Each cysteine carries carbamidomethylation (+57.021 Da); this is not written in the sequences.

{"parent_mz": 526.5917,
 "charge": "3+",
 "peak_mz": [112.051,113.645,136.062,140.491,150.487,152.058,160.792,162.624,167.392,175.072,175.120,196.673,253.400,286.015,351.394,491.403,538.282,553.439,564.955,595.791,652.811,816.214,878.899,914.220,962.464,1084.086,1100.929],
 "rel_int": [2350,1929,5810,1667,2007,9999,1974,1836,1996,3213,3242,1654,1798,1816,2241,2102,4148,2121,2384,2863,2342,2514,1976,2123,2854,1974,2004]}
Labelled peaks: none made
Possible identities: no confident match
Observed mass: 1576.753 Da

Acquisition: The material is from Homo sapiens. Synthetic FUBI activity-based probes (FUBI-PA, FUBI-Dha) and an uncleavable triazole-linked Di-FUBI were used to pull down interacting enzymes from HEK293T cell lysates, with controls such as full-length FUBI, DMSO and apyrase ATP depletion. The sample: strain: HEK293T; material: cell lysate pulldown; extract: neutravidin affinity pulldown. Proteins were proteolysed with trypsin. Instrument for these spectra: Orbitrap Exploris 480. These are deconvoluted peaks, so an ion of higher charge, the precursor included, can appear at its 1+ m/z.